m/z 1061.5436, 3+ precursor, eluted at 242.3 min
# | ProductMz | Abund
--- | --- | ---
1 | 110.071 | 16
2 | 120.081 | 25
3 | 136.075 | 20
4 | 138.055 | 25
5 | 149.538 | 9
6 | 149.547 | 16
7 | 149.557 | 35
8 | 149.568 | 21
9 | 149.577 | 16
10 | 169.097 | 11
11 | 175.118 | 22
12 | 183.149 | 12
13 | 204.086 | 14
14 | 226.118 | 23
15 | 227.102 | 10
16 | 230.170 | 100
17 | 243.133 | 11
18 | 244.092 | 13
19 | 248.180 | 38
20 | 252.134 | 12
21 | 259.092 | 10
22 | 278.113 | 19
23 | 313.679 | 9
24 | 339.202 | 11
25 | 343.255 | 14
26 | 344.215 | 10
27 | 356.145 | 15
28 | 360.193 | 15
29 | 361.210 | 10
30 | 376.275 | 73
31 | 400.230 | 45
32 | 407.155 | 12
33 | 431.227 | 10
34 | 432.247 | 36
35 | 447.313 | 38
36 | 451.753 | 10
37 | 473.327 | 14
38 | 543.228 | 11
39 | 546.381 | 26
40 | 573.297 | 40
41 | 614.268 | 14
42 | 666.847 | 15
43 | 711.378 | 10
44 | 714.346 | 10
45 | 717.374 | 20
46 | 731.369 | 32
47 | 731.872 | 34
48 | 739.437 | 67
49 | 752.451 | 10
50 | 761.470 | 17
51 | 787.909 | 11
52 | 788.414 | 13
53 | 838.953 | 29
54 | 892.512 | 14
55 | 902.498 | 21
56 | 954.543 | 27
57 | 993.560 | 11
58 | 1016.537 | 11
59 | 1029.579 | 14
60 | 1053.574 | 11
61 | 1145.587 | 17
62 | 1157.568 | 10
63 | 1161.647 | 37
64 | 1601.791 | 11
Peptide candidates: {"[+229.1629]-MAPPIYNEVLEFDDGTPATMSQVAK[+229.1629]": "firm, 99%"}
Modifications: a TMT 6/10/11-plex tag on the N-terminus and a TMT 6/10/11-plex tag on K25 | Formula: C136[13C]8H226N30[15N]2O44S2 | Mass error: +0.3 ppm | Cleavages seen: 13 of 24 | Residues whose order the peaks leave open: P3-I5, V9-T16, P17-A18, S21-Q22
Fragment ions: 120.081: F immonium, 136.075: Y immonium, 230.170: cleaved tag, 361.210: b1, 376.275: y1, 407.155: YNE internal, 432.247: b2, 447.313: y2, 546.381: y3, 714.346: PPIYNE internal, 739.437: b5, 761.470: y5, 892.512: y6, 902.498: b6, 993.560: y7, 1016.537: b7, 1145.587: b8, 1161.647: y9

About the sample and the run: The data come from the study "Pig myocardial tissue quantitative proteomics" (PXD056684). The sample derives from Sus scrofa domesticus. Sample conditions: strain: Large White; material: myocardial tissue. The digestion used trypsin. Recorded with HCD fragmentation (instrument: Orbitrap Fusion).